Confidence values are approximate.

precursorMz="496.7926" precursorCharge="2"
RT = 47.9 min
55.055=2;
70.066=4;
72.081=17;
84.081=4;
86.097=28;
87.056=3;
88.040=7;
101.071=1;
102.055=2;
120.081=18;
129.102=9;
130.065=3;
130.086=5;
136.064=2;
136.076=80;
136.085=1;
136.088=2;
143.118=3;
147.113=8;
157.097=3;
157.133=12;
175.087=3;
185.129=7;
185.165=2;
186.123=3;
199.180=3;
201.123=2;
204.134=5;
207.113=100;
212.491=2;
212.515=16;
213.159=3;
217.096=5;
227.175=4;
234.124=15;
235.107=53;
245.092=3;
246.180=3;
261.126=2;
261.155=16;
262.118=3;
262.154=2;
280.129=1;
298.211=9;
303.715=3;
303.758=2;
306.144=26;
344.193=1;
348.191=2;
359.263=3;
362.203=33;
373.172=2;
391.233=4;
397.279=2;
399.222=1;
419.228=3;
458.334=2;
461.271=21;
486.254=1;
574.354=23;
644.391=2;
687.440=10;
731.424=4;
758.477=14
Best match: AYAIIVTGGK
Chance of being right: 99%
Other contenders: none in contention
PTMs: none; Calculated mass: 991.5702 Da; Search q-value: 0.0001; Source protein: Large ribosomal subunit protein bL21 (rplU, A0ABN9YST9); Location: 2-11; Species: Fructobacillus tropaeoli
Assignments: 72.08: immonium V | 84.08: immonium K-NH3 | 86.10: immonium L/I | 129.10: y_1-H2O | 130.09: y_1-NH3 | 136.08: immonium Y | 147.11: y_1 | 157.13: internal AI-CO | 185.13: internal AI | 185.17: internal IV-CO | 186.12: y_2-H2O | 199.18: internal II-CO | 201.12: internal VT | 204.13: y_2 | 207.11: a_2 | 213.16: internal IV | 217.10: b_2-H2O | 227.18: internal II | 235.11: b_2 | 261.16: y_3 | 298.21: internal AII | 306.14: b_3 | 344.19: y_4-H2O | 348.19: internal YAI | 362.20: y_4 | 391.23: a_4 | 397.28: internal AIIV | 419.23: b_4 | 461.27: y_5 | 574.35: y_6 | 687.44: y_7 | 758.48: y_8

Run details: The sample originates from Fructobacillus tropaeoli. The study examines how the lactic acid bacterium Fructobacillus tropaeoli CRL 2034 makes selenoproteins. Cells were grown with 0 or 5 ppm selenium, and their cell-free extracts were separated by size-exclusion chromatography with selenium detection by ICP-MS. The main selenium peak was then digested and analysed by shotgun proteomics. Sample details: strain: CRL 2034; material: cell-free extract; medium: MRSf; time: 24 h growth; extract: size-exclusion chromatography selenium peak fraction, trypsin digest. The peptides come from proteins digested with trypsin. Tandem mass spectra were obtained on Q Exactive HF by means of HCD fragmentation.